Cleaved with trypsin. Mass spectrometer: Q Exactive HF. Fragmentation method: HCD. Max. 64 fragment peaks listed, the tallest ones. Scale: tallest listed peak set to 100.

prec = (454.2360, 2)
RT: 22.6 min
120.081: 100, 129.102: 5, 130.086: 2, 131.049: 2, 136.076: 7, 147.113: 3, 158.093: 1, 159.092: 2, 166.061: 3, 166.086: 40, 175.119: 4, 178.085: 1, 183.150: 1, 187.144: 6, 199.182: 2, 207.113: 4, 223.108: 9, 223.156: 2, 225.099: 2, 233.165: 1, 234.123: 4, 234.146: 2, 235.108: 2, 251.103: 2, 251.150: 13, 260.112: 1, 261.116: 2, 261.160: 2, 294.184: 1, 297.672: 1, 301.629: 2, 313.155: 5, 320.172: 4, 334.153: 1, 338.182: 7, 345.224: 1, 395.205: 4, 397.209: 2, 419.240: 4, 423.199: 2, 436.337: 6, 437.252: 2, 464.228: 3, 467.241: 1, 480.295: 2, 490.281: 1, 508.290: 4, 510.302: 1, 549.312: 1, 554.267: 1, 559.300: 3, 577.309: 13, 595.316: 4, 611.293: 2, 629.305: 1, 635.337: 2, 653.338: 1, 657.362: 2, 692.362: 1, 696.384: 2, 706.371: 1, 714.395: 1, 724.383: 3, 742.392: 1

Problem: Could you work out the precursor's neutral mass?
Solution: 906.457 Da, found by subtracting 1.00728 from the m/z and multiplying the difference by 2.

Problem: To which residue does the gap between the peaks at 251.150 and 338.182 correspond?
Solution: The gap amounts to 87.032; the matching residue is serine (S) at residue mass 87.032.

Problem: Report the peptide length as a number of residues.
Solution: Residues: 8.

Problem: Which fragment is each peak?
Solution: 166.09 is y1 +F, 313.16 is y2 +F, 251.15 is b2 +IH, 338.18 is b3 +S, 437.25 is b4 +V, 508.29 is b5 +A, 595.32 is b6 +S, 742.39 is b7 +F, 320.17 is b3-H2O, 419.24 is b4-H2O, 490.28 is b5-H2O, 577.31 is b6-H2O, 724.38 is b7-H2O, 223.16 is a2, 480.30 is a5, 714.40 is a7, 207.11 is internal SF-CO, 225.10 is internal HS, 235.11 is internal SF, 395.21 is internal HSVA, 120.08 is Imm-F

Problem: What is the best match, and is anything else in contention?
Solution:
- IHSVASFF | high

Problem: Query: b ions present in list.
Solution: b2, b3, b4, b5, b6 and b7.